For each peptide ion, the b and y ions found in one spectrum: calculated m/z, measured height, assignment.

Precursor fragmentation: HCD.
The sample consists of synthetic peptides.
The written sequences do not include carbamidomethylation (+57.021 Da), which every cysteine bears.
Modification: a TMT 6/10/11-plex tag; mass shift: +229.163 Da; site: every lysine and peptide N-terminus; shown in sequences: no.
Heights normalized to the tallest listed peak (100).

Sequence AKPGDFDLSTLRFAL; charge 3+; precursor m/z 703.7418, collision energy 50
'132.102','9' = y1
'203.139','8' = y2
'301.207','65' = b1
'329.736','21' = b2++
'350.207','2' = y3
'406.773','5' = b4++
'464.287','77' = b5++
'506.309','12' = y4
'537.821','6' = b6++
'595.335','100' = b7++
'619.393','6' = y5
'651.877','7' = b8++
'658.465','8' = b2
'695.393','5' = b9++
'720.440','4' = y6
'807.472','19' = y7
'920.556','22' = y8
'927.566','2' = b5
'1035.583','5' = y9
'1182.652','6' = y10
'1189.662','3' = b7
'1354.700','2' = y12
'1451.753','2' = y13

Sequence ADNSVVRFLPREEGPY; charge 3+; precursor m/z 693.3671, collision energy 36
'182.081','6' = y1
'279.134','100' = y2
'301.207','13' = b1
'336.155','30' = y3
'416.234','70' = b2
'424.201','3' = y7++
'465.198','2' = y4
'480.743','2' = y8++
'486.277','48' = b7++
'530.277','29' = b3
'559.811','17' = b8++
'594.241','2' = y5
'616.353','51' = b9++
'617.309','82' = b4
'632.328','6' = y10++
'664.880','10' = b10++
'681.862','3' = y11++
'716.378','74' = b5
'731.396','3' = y12++
'774.912','3' = y13++
'815.446','17' = b6
'831.934','82' = y14++
'847.394','63' = y7
'889.447','7' = y15++
'960.479','46' = y8
'1107.547','29' = y9

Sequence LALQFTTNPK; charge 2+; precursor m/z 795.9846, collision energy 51
'343.254','100' = b1
'376.276','21' = y1
'414.291','93' = b2
'473.328','37' = y2
'527.375','32' = b3
'587.371','2' = y3
'655.434','19' = b4
'688.419','1' = y4
'802.502','3' = b5

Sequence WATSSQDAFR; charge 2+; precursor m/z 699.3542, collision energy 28
'175.119','32' = y1
'322.187','3' = y2
'393.224','100' = y3
'416.250','35' = b1
'487.287','21' = b2
'508.251','2' = y4
'588.334','13' = b3
'636.310','2' = y5
'675.366','11' = b4
'723.342','5' = y6
'762.398','6' = b5
'810.374','7' = y7
'890.457','5' = b6
'911.422','13' = y8
'982.459','26' = y9
'1005.484','42' = b7
'1076.521','14' = b8
'1223.589','8' = b9